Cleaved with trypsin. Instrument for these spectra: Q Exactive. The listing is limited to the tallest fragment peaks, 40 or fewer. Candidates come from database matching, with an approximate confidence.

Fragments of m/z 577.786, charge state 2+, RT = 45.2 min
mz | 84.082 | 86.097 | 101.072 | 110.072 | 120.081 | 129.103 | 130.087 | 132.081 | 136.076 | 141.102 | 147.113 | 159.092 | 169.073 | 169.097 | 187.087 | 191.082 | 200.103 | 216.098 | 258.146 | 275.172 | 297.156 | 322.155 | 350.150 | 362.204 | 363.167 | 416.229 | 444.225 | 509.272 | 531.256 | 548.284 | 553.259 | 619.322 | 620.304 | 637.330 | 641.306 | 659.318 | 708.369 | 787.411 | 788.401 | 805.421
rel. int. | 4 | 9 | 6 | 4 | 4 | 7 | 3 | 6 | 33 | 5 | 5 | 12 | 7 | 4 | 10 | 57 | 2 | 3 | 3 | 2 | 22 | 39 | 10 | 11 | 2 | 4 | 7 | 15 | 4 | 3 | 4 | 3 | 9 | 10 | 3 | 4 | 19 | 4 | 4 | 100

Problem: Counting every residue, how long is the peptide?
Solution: A total of 9 residues.

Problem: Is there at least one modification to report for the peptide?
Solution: No modifications to list.

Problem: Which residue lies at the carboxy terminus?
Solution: Residue: lysine (K).

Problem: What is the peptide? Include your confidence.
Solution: YWPAQFSQK (confident)

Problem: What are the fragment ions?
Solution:
- 84.082: K-17 immonium
- 101.072: Q immonium
- 120.081: F immonium
- 129.103: y1-18
- 130.087: y1-17
- 136.076: Y immonium
- 141.102: internal PA-28
- 147.113: y1
- 159.092: W immonium
- 169.097: internal PA
- 200.103: internal AQ
- 216.098: internal SQ
- 258.146: y2-17
- 275.172: y2
- 297.156: internal PAQ
- 322.155: a2
- 350.150: b2
- 362.204: y3
- 363.167: internal QFS
- 444.225: internal PAQF
- 509.272: y4
- 531.256: internal PAQFS
- 619.322: y5-18
- 620.304: y5-17
- 637.330: y5
- 659.318: internal PAQFSQ
- 708.369: y6
- 787.411: y7-18
- 788.401: y7-17
- 805.421: y7

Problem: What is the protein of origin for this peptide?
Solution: Solute-binding protein family 5 domain-containing protein (TPHV1_70020, A0A0B7GZT4, Treponema phagedenis), residues 742 to 750 (other genes whose proteins hold it: 1).

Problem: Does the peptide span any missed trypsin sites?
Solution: The peptide contains none.

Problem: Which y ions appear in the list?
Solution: y1, y2, y3, y4, y5, y6 and y7.